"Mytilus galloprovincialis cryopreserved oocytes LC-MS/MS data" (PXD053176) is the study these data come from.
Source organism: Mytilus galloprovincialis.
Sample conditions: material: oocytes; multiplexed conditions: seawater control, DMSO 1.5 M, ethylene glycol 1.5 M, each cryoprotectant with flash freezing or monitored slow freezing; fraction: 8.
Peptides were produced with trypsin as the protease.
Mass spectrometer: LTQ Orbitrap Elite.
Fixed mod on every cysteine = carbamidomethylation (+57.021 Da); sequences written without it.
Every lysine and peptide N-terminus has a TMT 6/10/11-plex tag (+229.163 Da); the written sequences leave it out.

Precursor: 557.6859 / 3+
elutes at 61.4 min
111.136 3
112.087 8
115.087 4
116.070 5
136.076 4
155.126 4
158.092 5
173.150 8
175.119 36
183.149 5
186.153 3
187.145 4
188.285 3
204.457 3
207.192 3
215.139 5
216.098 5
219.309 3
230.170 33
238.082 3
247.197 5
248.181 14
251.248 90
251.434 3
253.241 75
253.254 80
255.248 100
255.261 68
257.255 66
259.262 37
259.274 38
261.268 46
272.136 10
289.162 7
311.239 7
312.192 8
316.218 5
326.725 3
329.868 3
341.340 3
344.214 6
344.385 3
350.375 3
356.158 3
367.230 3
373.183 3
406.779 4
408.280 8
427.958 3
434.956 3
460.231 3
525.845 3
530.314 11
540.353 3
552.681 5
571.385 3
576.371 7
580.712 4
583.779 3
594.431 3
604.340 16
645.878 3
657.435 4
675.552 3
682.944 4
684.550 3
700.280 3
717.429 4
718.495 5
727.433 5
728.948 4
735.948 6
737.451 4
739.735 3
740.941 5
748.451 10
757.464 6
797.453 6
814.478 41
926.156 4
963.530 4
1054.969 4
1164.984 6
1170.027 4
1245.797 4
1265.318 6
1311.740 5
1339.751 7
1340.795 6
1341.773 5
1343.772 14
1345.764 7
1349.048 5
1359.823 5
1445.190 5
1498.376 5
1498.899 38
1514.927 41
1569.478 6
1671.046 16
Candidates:
1) NKRPITITNR, probability 0.90
Modified residues: only the fixed ones
Formula: C67[13C]8H133N21[15N]2O19
Precursor error: +0.1 ppm
Bond coverage: 6 of 9
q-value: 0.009
Organism: Mytilus galloprovincialis
Measured neutral mass: 1670.036 Da
Order taken from the database: K2-R3, T6-T8
Annotation: 175.119 (y1 +R), 289.162 (y2 +N), 604.340 (y5 +TIT), 717.429 (y6 +I), 814.478 (y7 +P), 344.214 (b1 +N), 158.092 (y1-17), 272.136 (y2-17), 373.183 (y3-17), 797.453 (y7-17), 525.845 (b5-17^2), 576.371 (b6-17^2), 682.944 (b8-18^2), 316.218 (a1), 1671.046 (precursor), 112.087 (imm. R-17), 230.170 (tag ion)